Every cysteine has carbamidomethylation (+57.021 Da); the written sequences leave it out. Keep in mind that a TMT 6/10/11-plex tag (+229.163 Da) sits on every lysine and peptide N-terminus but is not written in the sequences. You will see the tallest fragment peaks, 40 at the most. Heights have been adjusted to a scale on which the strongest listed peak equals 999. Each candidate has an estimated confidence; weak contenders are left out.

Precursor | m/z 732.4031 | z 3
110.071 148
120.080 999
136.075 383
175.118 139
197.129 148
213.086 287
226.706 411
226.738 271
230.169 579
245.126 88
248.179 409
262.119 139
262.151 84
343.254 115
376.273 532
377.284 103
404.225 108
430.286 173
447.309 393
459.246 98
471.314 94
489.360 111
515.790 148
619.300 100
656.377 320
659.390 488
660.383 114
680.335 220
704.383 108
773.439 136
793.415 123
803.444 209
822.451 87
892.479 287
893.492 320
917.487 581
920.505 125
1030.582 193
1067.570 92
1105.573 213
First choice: LQYTSAPDVVVLFEAASR
ID confidence: fairly confident
Not ruled out: none close
Mods: only the fixed ones | Molecular formula: C97[13C]4H160N23[15N]O30 | Calculated mass: 2194.1837 Da | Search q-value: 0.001
What each peak is: {"120.080": "immonium F", "136.075": "immonium Y", "175.118": "y1", "230.169": "whole tag", "245.126": "y2-NH3", "262.151": "y2", "343.254": "b1", "404.225": "y4", "471.314": "b2", "680.335": "y6", "793.415": "y7", "822.451": "b5", "892.479": "y8", "893.492": "b6", "1105.573": "b8"}

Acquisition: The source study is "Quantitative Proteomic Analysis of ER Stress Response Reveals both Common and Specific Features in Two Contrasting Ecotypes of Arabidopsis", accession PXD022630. Material from Arabidopsis thaliana was analysed. Proteolytic enzyme: trypsin. Setup: Q Exactive, HCD.